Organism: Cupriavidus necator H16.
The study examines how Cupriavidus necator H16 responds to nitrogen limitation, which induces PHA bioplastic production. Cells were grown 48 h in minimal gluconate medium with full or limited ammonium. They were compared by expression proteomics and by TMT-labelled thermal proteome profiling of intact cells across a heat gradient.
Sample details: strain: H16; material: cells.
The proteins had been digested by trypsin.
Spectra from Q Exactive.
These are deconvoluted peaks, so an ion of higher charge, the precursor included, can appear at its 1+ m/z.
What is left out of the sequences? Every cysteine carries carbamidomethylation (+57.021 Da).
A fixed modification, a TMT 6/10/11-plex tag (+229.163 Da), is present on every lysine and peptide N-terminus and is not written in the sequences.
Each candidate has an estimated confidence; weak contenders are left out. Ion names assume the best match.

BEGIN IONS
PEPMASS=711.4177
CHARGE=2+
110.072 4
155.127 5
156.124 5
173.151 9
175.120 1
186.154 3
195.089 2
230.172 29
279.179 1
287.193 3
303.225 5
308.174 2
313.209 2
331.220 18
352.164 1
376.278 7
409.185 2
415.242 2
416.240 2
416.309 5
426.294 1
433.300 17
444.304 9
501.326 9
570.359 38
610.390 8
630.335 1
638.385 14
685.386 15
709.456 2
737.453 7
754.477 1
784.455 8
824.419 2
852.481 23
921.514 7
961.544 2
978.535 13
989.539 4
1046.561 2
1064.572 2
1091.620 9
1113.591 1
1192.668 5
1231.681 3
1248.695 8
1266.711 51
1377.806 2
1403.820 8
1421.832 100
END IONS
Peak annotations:
110.072 → immonium H
195.089 → int(GH)
230.172 → cleaved tag
303.225 → a1
308.174 → int(IGH)
331.220 → b1
352.164 → int(HVD)
376.278 → y1
409.185 → int(GHVD)
416.309 → a2
426.294 → b2-18
433.300 → y2
444.304 → b2
501.326 → b3
570.359 → y3
610.390 → a4
638.385 → b4
685.386 → y4
709.456 → a5
737.453 → b5
784.455 → y5
852.481 → b6
921.514 → y6
961.544 → a7
978.535 → y7
989.539 → b7
1046.561 → b8
1091.620 → y8
1421.832 → precursor
Likeliest peptide: TIGHVDHGK
Probability: 99%
Lower-ranked matches: none
Chemical formula: C57[13C]8H106N16[15N]2O17
Calculated mass: 1420.8192 Da
Cleavages seen: 8 of 8
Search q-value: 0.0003
Precursor neutral mass: 1420.821 Da
Specificity: one end was not made by the enzyme
Order taken from the database: none